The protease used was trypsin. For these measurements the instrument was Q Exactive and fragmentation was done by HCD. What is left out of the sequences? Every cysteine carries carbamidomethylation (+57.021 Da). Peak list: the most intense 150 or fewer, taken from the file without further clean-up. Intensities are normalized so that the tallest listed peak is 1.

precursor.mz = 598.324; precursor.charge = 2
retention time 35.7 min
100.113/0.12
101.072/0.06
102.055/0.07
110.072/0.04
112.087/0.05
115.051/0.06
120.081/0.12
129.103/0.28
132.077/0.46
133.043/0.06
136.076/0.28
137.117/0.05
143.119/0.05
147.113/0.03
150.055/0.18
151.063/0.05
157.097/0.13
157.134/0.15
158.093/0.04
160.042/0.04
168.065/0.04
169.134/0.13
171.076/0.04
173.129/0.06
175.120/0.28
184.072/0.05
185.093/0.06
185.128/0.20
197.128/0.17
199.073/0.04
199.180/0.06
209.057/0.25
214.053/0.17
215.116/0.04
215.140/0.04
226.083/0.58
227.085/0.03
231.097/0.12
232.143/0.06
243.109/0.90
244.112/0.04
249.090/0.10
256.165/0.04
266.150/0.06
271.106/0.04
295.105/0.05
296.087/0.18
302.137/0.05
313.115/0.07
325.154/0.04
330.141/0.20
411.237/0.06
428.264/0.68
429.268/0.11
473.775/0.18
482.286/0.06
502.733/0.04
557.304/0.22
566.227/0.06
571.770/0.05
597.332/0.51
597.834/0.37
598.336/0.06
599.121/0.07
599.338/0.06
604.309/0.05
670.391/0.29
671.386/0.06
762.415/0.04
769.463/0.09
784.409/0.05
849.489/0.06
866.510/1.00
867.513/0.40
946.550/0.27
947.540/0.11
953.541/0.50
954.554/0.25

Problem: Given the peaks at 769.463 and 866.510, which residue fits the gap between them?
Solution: They sit 97.047 apart, and that matches proline (P) (residue mass 97.053).

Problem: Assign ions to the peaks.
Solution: 175.120 (y1) | 232.143 (y2) | 428.264 (y4) | 557.304 (y5) | 670.391 (y6) | 769.463 (y7) | 866.510 (y8) | 953.541 (y9) | 243.109 (b2) | 330.141 (b3) | 158.093 (y1-NH3) | 411.237 (y4-NH3) | 849.489 (y8-NH3) | 226.083 (b2-NH3) | 313.115 (b3-NH3) | 215.116 (a2) | 129.103 (int VG-CO) | 157.097 (int VG) | 169.134 (int PV-CO) | 185.093 (int SP) | 197.128 (int PV) | 101.072 (Imm-Q) | 102.055 (Imm-E) | 112.087 (Imm-R-NH3) | 227.085 (b2-NH3 isotope) | 244.112 (b2 isotope) | 429.268 (y4 isotope) | 867.513 (y8 isotope)

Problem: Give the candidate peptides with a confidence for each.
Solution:
1) NQSPVLEPVGR (very high)

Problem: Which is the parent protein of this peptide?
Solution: Ribosomal protein S6 kinase alpha-3 (RPS6KA3, P51812, Homo sapiens), residues 713 to 723.

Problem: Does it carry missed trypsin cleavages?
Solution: Zero.

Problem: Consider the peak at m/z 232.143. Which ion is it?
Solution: m/z: 232.143 | Ion: y2 | Description: the last 2 residues (GR), charge 1+